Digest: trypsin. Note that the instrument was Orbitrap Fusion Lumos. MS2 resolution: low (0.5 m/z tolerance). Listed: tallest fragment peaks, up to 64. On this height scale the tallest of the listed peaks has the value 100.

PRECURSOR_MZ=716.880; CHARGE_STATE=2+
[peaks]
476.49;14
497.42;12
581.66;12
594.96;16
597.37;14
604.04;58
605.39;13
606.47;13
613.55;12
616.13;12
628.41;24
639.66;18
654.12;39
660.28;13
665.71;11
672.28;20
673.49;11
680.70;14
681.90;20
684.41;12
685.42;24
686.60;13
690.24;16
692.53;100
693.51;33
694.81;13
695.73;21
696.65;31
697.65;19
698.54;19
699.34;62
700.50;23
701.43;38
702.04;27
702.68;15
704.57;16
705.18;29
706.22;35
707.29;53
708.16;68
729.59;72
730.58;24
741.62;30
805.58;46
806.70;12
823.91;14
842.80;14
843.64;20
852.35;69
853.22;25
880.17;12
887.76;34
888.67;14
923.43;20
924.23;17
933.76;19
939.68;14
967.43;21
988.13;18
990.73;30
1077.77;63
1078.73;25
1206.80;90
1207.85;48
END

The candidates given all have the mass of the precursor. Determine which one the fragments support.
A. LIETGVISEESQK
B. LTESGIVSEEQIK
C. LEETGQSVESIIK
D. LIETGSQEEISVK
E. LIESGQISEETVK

E, peptide LIESGQISEETVK. b and y ions with a match: 6 for A, 2 for B, 1 for C, 6 for D and 12 for E.

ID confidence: secure, 99%
Peaks accounted for: y6 = 692.53; y11 = 1206.80; precursor-H2O²⁺ = 708.16; y10 = 1077.77; y11²⁺ = 604.04; y11 M+1 = 1207.85; y7 = 805.58; y6 M+1 = 693.51; b7 = 741.62; y9 = 990.73; y10 M+1 = 1078.73; b6 = 628.41; y8 = 933.76; y4 = 476.49; b9-H2O = 939.68; y5 = 605.39; y7 M+1 = 806.70